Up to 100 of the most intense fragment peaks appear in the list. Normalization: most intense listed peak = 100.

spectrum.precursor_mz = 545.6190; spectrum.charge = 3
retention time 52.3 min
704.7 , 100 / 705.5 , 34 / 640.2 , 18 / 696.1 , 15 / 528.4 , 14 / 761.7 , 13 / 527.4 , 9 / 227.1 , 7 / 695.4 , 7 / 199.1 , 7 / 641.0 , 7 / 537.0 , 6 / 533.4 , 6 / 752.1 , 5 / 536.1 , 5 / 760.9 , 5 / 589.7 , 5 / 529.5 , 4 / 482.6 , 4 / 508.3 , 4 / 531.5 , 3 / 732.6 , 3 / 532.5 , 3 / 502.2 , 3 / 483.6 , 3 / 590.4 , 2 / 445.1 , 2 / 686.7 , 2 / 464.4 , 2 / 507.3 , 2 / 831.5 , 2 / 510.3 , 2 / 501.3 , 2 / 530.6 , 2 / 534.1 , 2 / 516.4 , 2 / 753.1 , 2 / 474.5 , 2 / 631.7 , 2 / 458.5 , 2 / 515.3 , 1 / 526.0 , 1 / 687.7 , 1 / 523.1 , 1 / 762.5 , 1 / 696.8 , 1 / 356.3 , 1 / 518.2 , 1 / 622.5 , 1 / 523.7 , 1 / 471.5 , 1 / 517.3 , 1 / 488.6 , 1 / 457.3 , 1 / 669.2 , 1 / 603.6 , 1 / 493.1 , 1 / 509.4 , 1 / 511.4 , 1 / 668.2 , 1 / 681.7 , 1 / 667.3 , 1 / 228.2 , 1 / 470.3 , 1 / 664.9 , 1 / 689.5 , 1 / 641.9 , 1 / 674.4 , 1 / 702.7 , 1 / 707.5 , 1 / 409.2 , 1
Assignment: ILETVDN[Deamidated]LNDKGFR - 0.50; or ILETVDNLN[Deamidated]DKGFR - 0.45
The peaks do not settle the modification site.
Ion assignments (top candidate):
704.7  y12^2
640.2  y11^2
696.1  y12-18^2
528.4  a5
761.7  y13^2
227.1  b2
199.1  a2

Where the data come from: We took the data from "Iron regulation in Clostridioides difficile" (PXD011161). Sample species: Clostridioides difficile 050-P50-2011. Sample conditions: material: cells (cytoplasmic proteome); genotype: wild type; treatment: low iron; dose: 0.2 µM iron; time: exponential growth phase; medium: Clostridium difficile minimal medium (CDMM). The digestion used trypsin. Spectra were acquired by CID fragmentation; the instrument was LTQ Orbitrap Elite. The fragment scans are low resolution (about ±0.5 m/z).